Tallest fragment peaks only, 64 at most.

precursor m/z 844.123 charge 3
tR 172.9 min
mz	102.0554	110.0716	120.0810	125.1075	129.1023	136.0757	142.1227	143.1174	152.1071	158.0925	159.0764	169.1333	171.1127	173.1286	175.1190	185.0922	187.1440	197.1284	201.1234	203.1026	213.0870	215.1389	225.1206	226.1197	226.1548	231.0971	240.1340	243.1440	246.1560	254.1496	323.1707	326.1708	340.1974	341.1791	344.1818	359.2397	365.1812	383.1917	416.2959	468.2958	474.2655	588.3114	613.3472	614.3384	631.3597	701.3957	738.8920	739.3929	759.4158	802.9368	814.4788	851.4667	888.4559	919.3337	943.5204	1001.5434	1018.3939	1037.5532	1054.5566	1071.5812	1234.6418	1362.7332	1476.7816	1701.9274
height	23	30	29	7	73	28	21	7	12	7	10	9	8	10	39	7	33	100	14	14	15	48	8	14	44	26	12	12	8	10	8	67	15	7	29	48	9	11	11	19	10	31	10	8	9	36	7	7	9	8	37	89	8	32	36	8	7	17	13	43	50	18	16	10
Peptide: LTELGTVDPKNKYQELINDIAR
Reliability: confident
PTMs: none; Intensity explained: 76%; Bond coverage: 17 of 21; Neutral mass: 2529.347 Da
Peak assignments: y1 +R (175.12); y2 +A (246.16); y3 +I (359.24); y4 +D (474.27); y5 +N (588.31); y6 +I (701.40); y7 +L (814.48); y8 +E (943.52); y9 +Q (1071.58); y10 +Y (1234.64); y11 +K (1362.73); y12 +N (1476.78); y12(2+) (738.89); y13(2+) +K (802.94); y14 +P (1701.93); y14(2+) (851.47); y18(2+) (1037.55); b2 +LT (215.14); b3 +E (344.18); y1-NH3 (158.09); y9-NH3 (1054.56); b2-H2O (197.13); b3-H2O (326.17); a2 (187.14); internal LG-CO (143.12); internal GT (159.08); internal LG (171.11); internal TV-CO (173.13); internal DP-CO (185.09); internal TV (201.12); internal TE-CO (203.10); internal DP (213.09); internal PK (226.15); internal TE (231.10); internal KN (243.14); internal PKN (340.20); internal DPK (341.18); internal PKNK (468.30); internal PKNKY (631.36); internal PKNKYQ (759.42); imm E (102.06); imm Y (136.08); y12(2+) iso1 (739.39)

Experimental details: Origin (species): Homo sapiens. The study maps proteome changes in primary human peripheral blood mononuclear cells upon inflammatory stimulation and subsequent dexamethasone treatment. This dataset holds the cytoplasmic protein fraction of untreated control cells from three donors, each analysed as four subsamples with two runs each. The sample: material: peripheral blood mononuclear cells; treatment: untreated control; extract: cytoplasmic proteins; method: LC-MS/MS, Q Exactive. Enzymatic digestion was performed using trypsin. Method used for fragmentation: HCD.